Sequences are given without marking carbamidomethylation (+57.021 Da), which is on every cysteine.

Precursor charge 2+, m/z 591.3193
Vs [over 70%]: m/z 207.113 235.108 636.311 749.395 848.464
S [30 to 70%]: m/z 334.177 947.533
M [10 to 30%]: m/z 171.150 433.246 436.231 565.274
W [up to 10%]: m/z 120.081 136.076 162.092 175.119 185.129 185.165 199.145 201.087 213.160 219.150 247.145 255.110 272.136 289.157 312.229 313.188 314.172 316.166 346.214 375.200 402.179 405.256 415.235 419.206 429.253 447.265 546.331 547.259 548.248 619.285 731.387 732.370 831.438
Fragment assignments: 749.395 -> y6 | 848.464 -> y7 | 235.108 -> b2 | 207.113 -> a2 | 636.311 -> y5 | 334.177 -> b3 | 947.533 -> y8 | 565.274 -> y4 | 436.231 -> y3 | 433.246 -> b4 | 171.150 -> VV-CO internal | 199.145 -> VV internal | 175.119 -> y1 | 120.081 -> F immonium | 185.165 -> VI-CO internal | 732.370 -> y6-NH3 | 419.206 -> y3-NH3 | 272.136 -> y2-NH3 | 619.285 -> y5-NH3 | 831.438 -> y7-NH3 | 316.166 -> b3-H2O | 213.160 -> VI internal | 247.145 -> FV internal | 415.235 -> b4-H2O | 219.150 -> FV-CO internal | 185.129 -> IA internal | 314.172 -> IAE internal | 312.229 -> VVI internal | 731.387 -> y6-H2O | 548.248 -> y4-NH3 | 547.259 -> y4-H2O | 546.331 -> b5 | 346.214 -> FVV internal | 201.087 -> AE internal | 375.200 -> y6^2
Peptide matches:
1. SFVVIAEFNR, probability 99%
Modified residues: none
Formula: C55H84N14O15
Backbone bonds with an ion: 7 of 9
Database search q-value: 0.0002
Neutral mass: 1180.624 Da
Order not fixed by the main ion series: S1-F2, F8-N9

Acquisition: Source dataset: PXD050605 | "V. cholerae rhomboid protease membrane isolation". The material is from Vibrio cholerae O1 biovar El Tor str. N16961. Recorded for this sample: strain: N16961; material: membrane fraction; fraction: gel band 10. Digestion protease: trypsin. Data acquired on Orbitrap Fusion Lumos.